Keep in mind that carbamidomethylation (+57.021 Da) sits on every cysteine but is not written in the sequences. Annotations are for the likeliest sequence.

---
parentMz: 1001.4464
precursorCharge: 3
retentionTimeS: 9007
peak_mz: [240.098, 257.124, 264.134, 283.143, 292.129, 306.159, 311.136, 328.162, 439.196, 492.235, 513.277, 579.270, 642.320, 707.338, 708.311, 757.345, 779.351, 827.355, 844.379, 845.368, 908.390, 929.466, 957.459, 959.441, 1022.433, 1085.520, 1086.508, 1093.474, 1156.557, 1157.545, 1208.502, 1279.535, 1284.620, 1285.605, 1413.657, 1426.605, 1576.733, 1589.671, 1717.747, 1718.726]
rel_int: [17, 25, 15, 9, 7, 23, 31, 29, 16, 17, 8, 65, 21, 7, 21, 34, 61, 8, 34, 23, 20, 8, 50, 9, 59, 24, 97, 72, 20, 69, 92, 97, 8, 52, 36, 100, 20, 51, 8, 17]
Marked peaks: 257.124 QQ internal | 264.134 QY-CO internal | 292.129 QY internal | 306.159 y2 | 328.162 AQQ internal | 439.196 QYF internal | 492.235 y3 | 513.277 b4 | 579.270 y4 | 642.320 b5 | 707.338 b12 2+ | 708.311 y5 | 757.345 b6 | 779.351 y6 | 827.355 b7-NH3 | 844.379 b7 | 908.390 y7 | 929.466 a8 | 957.459 b8 | 1022.433 y8 | 1086.508 b9 | 1093.474 y9 | 1157.545 b10 | 1208.502 y10 | 1279.535 y11 | 1285.605 b11 | 1413.657 b12 | 1426.605 y12 | 1576.733 b13 | 1589.671 y13 | 1717.747 y14
What it could be: {"RQDLEDSLQ[+0.9840]AQQYFADANEAESWMR": "fair", "RQDLEDSLQAQ[+0.9840]QYFADANEAESWMR": "speculative", "RQDLEDSLQAQQ[+0.9840]YFADANEAESWMR": "speculative"}

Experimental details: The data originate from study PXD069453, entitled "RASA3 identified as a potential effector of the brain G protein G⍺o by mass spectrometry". The sample is from Mus musculus. Conditions of this sample: material: whole brain lysate immunoprecipitate; treatment: control IgG IP; extract: gel plug in-gel tryptic digest. Cleaved with trypsin. For these measurements the instrument was Q Exactive Plus.